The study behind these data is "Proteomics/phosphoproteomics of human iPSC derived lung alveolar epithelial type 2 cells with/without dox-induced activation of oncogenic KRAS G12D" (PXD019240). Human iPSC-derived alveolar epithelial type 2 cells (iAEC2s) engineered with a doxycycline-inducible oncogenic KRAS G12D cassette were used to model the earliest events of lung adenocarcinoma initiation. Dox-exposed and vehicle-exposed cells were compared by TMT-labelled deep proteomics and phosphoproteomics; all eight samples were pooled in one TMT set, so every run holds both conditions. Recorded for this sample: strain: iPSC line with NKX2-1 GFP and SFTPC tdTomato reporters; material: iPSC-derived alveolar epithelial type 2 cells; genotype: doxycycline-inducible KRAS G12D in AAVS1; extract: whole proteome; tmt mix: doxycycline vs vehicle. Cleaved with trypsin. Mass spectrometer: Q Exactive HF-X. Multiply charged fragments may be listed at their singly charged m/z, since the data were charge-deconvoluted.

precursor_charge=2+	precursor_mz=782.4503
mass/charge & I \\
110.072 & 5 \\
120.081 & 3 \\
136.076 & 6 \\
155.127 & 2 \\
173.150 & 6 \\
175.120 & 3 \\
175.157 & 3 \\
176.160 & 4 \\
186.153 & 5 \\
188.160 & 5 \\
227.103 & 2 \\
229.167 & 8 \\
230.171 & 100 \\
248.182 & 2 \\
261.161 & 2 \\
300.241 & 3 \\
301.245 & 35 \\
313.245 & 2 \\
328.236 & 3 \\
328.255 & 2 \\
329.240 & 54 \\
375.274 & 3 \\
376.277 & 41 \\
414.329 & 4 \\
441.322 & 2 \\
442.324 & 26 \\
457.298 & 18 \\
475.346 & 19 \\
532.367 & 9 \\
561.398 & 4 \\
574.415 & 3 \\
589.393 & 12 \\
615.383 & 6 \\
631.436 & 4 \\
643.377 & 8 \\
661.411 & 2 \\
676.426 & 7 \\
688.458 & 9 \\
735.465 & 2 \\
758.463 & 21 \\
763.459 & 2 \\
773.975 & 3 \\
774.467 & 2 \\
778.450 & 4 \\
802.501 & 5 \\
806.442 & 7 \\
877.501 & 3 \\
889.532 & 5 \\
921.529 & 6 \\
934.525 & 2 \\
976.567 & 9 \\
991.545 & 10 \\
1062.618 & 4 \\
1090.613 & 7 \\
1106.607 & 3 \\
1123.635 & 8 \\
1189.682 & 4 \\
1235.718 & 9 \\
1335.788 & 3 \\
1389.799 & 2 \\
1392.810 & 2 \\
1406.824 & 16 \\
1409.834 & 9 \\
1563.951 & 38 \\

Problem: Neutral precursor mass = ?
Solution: Result 1562.886 Da; calc: (m/z − 1.00728) × 2.

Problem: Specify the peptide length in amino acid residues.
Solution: Peptide length = 9 residues.

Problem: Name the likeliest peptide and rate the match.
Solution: (+229.16)-VQWYPEGVK(+229.16) [near certain]

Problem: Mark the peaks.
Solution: 136.076 -> imm. Y, 230.171 -> intact tag, 301.245 -> a1, 329.240 -> b1, 376.277 -> y1, 457.298 -> b2, 475.346 -> y2, 532.367 -> y3, 615.383 -> a3, 643.377 -> b3, 661.411 -> y4, 758.463 -> y5, 778.450 -> a4, 806.442 -> b4, 921.529 -> y6

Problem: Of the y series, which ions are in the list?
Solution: y1, y2, y3, y4, y5 and y6.

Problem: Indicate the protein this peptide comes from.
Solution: (E3-independent) E2 ubiquitin-conjugating enzyme (UBE2O, Q9C0C9), residues 124 to 132.

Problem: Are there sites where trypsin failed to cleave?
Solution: No missed cleavages.